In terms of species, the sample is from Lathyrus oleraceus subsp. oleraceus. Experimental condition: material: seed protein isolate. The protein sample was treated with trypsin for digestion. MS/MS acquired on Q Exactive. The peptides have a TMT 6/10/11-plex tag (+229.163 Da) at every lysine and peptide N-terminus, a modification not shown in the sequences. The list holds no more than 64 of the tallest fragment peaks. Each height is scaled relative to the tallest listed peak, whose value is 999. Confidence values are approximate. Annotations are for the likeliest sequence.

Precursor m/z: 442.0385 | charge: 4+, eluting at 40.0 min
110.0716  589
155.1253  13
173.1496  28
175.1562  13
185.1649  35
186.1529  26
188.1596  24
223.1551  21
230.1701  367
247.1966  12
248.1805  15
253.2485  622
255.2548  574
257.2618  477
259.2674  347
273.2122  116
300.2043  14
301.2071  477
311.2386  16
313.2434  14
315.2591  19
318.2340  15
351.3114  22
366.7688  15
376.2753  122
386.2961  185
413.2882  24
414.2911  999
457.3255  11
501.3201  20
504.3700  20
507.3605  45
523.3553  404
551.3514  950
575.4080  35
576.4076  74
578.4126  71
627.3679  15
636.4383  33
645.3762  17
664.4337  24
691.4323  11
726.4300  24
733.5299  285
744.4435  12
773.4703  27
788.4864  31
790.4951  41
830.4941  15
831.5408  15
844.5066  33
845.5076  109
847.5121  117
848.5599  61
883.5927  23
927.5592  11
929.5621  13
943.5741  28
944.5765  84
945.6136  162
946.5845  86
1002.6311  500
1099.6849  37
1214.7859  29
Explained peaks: 110.0716 [H immonium]; 230.1701 [tag ion]; 273.2122 [a1]; 301.2071 [b1]; 376.2753 [y1]; 386.2961 [a2]; 414.2911 [b2]; 523.3553 [a3]; 551.3514 [b3]; 627.3679 [GPDK internal]; 636.4383 [a4]; 664.4337 [b4]; 733.5299 [y2]; 831.5408 [y3-NH3]; 848.5599 [y3]; 945.6136 [y4]; 1002.6311 [y5]; 1214.7859 [y7]
Match: ALHIVGPDKK
How sure: 0.99
PTMs: only the fixed ones
Elemental formula: C73[13C]12H144N17[15N]3O19
Error: +1.1 ppm
Source protein: thioredoxin-dependent peroxiredoxin (KIW84_072235, A0A9D4ZWX1)
Protein positions: 138-147
Taxon: Pisum sativum